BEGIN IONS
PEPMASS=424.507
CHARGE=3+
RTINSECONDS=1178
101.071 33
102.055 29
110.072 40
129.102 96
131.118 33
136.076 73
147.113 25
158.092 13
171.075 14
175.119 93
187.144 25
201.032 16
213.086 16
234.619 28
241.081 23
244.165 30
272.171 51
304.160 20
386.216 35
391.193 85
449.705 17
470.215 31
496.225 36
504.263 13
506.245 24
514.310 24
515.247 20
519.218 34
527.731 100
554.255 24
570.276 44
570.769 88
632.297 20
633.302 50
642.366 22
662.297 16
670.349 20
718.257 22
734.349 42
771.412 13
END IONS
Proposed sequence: GC[Carbamidomethyl]DRDNYSER (confident, 99%)
Modified residues: carbamidomethylation on C2 | Formula: C48H74N18O21S | Calculated monoisotopic mass: 1270.4997 Da | Cleavages seen: 6 of 9 | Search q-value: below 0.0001 | Source protein: Calsyntenin-3 (Clstn3, Q99JH7) | Protein positions: 294-303 | Observed mass: 1270.499 Da
Annotation:
102.055  imm E
136.076  imm Y
158.092  y1-NH3
175.119  y1
304.160  y2
391.193  y3
470.215  y7++
519.218  y8-NH3++
527.731  y8++
554.255  y4
718.257  b6
Likely also present: LQEEEQKNPR, charge 3, m/z 424.22; its peaks: y2 272.171, y3 386.216, y4 514.310, y5 642.366, y6 771.412

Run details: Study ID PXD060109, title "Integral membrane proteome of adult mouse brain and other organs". The sample is from Mus musculus. Sample conditions: genotype: wild type; material: forebrain; extract: integral membrane fraction (carbonate-extracted); time: adult. Digestion of the proteins employed trypsin.